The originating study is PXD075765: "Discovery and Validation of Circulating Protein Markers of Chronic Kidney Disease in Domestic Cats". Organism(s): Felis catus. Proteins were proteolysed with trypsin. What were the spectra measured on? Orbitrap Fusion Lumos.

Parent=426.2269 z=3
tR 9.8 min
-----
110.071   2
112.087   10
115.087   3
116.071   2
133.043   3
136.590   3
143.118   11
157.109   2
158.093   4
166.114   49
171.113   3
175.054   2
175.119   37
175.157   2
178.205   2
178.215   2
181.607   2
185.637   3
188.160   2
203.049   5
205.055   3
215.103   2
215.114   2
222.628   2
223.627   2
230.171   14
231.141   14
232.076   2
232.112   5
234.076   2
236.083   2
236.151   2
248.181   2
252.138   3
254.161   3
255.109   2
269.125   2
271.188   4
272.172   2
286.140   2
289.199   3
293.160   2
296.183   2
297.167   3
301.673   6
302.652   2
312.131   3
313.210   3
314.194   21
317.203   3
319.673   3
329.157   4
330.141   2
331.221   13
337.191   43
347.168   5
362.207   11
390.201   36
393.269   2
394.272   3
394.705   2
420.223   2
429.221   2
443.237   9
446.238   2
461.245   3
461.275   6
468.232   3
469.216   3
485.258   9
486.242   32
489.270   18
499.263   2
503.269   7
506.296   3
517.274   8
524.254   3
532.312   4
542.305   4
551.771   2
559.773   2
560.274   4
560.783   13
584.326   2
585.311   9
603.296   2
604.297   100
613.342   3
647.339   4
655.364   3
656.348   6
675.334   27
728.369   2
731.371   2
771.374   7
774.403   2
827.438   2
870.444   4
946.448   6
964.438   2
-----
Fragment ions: 112.087 [immonium R-NH3] | 133.043 [immonium C(cam)] | 143.118 [internal-AV-CO] | 157.109 [y1-H2O+] | 158.093 [y1-NH3+] | 166.114 [y2++] | 171.113 [internal-AV] | 175.119 [y1+] | 215.103 [internal-VD] | 215.114 [y3-NH3++] | 223.627 [y3++] | 230.171 [cleaved tag] | 252.138 [y4++] | 286.140 [internal-VDA] | 293.160 [y5-NH3++] | 301.673 [y5++] | 313.210 [y2-H2O+] | 314.194 [y2-NH3+] | 329.157 [internal-GDR] | 331.221 [y2+] | 337.191 [y6++] | 362.207 [a1+] | 390.201 [b1+] | 394.705 [y7++] | 420.223 [prec-H2O+++] | 429.221 [y3-NH3+] | 461.275 [a2+] | 485.258 [y4-H2O+] | 486.242 [y4-NH3+] | 489.270 [b2+] | 503.269 [y4+] | 584.326 [y5-H2O+] | 585.311 [y5-NH3+] | 604.297 [b3+] | 647.339 [a4+] | 655.364 [y6-H2O+] | 656.348 [y6-NH3+] | 675.334 [b4+] | 771.374 [y7-NH3+] | 774.403 [b5+] | 870.444 [y8-NH3+] | 946.448 [b7+]
Best hit: [TMT6plex]-C[Carbamidomethyl]VDAVGDRR
ID confidence: secure
Theoretical neutral mass: 1275.6557 Da | Precursor error: +2.5 ppm | Cleavages seen: 8 of 8 | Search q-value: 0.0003 | Neutral mass: 1275.659 Da | Residues whose order the peaks leave open: none